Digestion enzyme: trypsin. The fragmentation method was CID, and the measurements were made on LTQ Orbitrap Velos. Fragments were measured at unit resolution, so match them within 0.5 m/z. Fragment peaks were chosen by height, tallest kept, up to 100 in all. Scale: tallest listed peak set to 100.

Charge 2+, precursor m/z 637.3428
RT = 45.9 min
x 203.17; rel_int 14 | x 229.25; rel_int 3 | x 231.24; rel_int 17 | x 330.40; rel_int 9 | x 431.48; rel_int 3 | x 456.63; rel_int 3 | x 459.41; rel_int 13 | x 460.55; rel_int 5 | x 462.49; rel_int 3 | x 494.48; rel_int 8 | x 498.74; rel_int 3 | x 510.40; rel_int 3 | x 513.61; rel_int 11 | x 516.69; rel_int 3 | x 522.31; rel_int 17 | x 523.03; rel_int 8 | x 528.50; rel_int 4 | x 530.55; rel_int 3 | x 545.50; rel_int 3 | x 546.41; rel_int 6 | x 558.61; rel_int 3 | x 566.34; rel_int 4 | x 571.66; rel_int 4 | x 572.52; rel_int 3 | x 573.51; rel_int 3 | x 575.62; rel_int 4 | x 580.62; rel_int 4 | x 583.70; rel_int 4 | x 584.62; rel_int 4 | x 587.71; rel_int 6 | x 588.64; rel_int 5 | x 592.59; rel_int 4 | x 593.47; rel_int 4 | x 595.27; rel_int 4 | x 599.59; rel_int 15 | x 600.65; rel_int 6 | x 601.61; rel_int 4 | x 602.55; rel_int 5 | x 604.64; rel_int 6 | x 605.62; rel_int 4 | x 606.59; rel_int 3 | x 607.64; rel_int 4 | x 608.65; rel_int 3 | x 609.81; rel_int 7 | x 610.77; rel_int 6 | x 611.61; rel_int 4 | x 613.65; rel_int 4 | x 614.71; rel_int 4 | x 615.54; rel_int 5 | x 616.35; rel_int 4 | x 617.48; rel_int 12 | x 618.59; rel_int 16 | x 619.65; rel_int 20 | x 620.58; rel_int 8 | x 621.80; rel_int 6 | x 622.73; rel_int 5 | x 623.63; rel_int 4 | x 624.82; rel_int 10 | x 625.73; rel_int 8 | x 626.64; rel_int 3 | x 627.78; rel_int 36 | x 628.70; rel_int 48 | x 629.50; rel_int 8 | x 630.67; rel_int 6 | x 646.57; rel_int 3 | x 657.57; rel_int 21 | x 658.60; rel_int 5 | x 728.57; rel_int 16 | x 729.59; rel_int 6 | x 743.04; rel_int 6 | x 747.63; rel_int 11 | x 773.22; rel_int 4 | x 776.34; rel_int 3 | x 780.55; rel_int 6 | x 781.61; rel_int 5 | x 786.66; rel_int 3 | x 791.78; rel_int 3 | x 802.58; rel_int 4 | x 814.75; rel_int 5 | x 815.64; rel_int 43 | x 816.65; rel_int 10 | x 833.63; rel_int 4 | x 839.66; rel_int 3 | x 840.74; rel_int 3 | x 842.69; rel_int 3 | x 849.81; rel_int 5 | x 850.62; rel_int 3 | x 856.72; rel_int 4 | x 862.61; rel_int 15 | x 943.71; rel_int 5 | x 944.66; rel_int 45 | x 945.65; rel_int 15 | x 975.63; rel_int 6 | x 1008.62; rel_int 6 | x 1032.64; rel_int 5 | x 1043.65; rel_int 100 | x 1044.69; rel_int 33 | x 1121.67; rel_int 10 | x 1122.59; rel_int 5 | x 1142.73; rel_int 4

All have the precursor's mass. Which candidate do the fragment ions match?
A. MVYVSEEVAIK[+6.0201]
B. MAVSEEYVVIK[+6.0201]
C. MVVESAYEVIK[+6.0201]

MVVESAYEVIK[+6.0201] (C). Matched b and y ion counts: 9 for A, 6 for B and 17 for C.

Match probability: 99%
Matched peaks:
* 494.48 = y4
* 657.57 = y5
* 728.57 = y6
* 815.64 = y7
* 944.66 = y8
* 1043.65 = y9
* 522.31 = y9^2+
* 1142.73 = y10
* 231.24 = b2
* 330.40 = b3
* 459.41 = b4
* 546.41 = b5
* 617.48 = b6
* 780.55 = b7
* 1008.62 = b9
* 1121.67 = b10
* 513.61 = y9-H2O^2+
* 528.50 = b5-H2O
* 599.59 = b6-H2O
* 203.17 = a2
* 431.48 = a4
* 628.70 = p-H2O^2+
* 460.55 = b4 isotope
* 600.65 = b6-H2O isotope
* 658.60 = y5 isotope
* 729.59 = y6 isotope
* 816.65 = y7 isotope
* 945.65 = y8 isotope
* 1044.69 = y9 isotope
* 1122.59 = b10 isotope